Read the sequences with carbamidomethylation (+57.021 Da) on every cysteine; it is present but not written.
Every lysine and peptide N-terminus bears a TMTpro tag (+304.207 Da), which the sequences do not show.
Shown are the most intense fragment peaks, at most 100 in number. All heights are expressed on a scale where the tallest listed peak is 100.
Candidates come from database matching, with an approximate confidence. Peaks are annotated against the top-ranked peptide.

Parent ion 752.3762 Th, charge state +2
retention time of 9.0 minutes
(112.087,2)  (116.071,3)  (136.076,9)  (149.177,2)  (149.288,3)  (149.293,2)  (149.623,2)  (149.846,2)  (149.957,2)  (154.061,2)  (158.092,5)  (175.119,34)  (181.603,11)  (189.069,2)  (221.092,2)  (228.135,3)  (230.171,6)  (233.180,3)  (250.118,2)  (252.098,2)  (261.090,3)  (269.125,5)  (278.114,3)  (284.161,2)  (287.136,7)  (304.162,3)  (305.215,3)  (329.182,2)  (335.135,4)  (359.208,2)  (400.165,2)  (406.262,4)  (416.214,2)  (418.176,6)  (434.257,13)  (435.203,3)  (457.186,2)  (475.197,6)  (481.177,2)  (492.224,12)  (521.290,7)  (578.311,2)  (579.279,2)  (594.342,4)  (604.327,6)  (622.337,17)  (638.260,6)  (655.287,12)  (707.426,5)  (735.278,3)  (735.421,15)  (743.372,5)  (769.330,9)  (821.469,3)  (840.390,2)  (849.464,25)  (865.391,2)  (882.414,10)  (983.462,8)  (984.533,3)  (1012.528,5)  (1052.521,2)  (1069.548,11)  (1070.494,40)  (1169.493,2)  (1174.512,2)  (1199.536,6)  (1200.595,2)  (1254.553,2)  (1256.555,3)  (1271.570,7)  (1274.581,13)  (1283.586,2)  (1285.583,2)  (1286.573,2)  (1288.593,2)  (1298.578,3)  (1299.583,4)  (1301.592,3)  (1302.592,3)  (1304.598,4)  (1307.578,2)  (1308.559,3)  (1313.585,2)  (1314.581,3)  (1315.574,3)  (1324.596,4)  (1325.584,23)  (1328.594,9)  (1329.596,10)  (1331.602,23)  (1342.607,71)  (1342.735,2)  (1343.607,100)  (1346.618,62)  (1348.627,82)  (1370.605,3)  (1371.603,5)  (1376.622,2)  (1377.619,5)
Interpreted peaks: 175.119 [y1 +R] | 304.162 [y2 +E] | 435.203 [y3 +M] | 492.224 [y4 +G] | 655.287 [y5 +Y] | 769.330 [y6 +N] | 882.414 [y7 +L] | 983.462 [y8 +T] | 1070.494 [y9 +S] | 434.257 [b1 +E] | 521.290 [b2 +S] | 622.337 [b3 +T] | 735.421 [b4 +L] | 849.464 [b5 +N] | 1012.528 [b6 +Y] | 1069.548 [b7 +G] | 1200.595 [b8 +M] | 158.092 [y1-NH3] | 287.136 [y2-NH3] | 418.176 [y3-NH3] | 475.197 [y4-NH3] | 638.260 [y5-NH3] | 865.391 [y7-NH3] | 604.327 [b3-H2O] | 1052.521 [b7-NH3] | 406.262 [a1] | 594.342 [a3] | 707.426 [a4] | 821.469 [a5] | 984.533 [a6] | 743.372 [p-H2O++] | 329.182 [internal TLN] | 335.135 [internal NYG] | 416.214 [internal STLN] | 481.177 [internal YGME] | 112.087 [imm(R-NH3)] | 136.076 [imm(Y)] | 305.215 [cleaved tag]
Assignment: ESTLNYGMER [99%]
Calculated monoisotopic mass: 1502.7360 Da
Precursor error: +1.2 ppm
Protein: Coatomer subunit beta' (Copb2, O55029)
Taxon: Mus musculus
Termini: one end was not made by the enzyme
Residues whose order the peaks leave open: none

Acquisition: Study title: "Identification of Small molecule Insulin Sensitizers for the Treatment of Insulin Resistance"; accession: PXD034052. Organism(s): Mus musculus. The study develops a luminescence-based high-throughput assay for GLUT4 translocation and identifies a small-molecule insulin sensitizer that acts through Unc119 proteins, independently of PPAR. Proteomics samples were TMTpro 16-plex labelled, pooled and fractionated, so each run holds a mix of conditions. The digesting enzyme was trypsin. Note that the data were acquired on Orbitrap Eclipse with HCD fragmentation.